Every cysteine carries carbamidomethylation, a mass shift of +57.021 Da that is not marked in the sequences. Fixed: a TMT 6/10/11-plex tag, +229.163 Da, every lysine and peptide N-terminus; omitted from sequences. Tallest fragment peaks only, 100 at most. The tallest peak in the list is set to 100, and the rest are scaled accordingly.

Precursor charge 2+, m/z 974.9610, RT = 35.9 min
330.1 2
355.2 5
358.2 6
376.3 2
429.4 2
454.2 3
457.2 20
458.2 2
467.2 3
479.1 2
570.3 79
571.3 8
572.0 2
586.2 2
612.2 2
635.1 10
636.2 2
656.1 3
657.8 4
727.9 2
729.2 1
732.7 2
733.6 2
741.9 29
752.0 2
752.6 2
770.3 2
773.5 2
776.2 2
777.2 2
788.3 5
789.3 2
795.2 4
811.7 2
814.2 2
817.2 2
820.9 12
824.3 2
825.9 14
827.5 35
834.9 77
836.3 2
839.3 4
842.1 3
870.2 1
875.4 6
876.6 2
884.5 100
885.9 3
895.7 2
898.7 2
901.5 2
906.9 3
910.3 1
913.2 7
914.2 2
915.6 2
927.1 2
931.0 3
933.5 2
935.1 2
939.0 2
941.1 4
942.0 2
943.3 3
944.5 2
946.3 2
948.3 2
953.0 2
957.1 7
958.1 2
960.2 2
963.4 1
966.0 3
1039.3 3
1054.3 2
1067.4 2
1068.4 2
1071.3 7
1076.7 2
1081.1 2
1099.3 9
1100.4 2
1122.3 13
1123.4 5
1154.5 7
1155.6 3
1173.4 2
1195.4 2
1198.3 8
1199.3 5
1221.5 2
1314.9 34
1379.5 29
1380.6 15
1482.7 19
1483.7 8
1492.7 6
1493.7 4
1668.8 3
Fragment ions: 467.2: y3 +WVY | 635.1: y5 +PA | 795.2: y6 +C | 1122.3: y9 +PDD | 1379.5: y11 +PC | 1492.7: y12 +L | 358.2: b1 +Q | 457.2: b2 +V | 570.3: b3 +L | 827.5: b5 +PC | 1039.3: b7 +PD | 1154.5: b8 +D | 1314.9: b9 +C | 1482.7: b11 +PA | 1668.8: b12 +W | 429.4: a2 | 966.0: precursor-H2O^2+ | 458.2: b2 isotope | 571.3: b3 isotope | 636.2: y5 isotope | 1123.4: y9 isotope | 1155.6: b8 isotope | 1380.6: y11 isotope | 1483.7: b11 isotope | 1493.7: y12 isotope
Putative peptide: QVLPCPDDCPAWVY [99%]
PTMs: only the fixed ones; Calculated monoisotopic mass: 1947.9062 Da; Precursor mass error: +0.6 ppm; Bond coverage: 9 of 13; Organism: Homo sapiens; Measured neutral mass: 1947.907 Da; Specificity: one end was not made by the enzyme

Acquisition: The sample derives from Homo sapiens. Recorded for this sample: material: cells (streptavidin-enriched proximity-labeled proteins); genotype: doxycycline-inducible AT1R-APEX overexpression; extract: biotin-streptavidin enrichment; method: TMT multiplexed labeling, Orbitrap. The peptides result from digestion with trypsin. Fragment ions were generated by CID. Fragment m/z values are accurate only to about 0.5.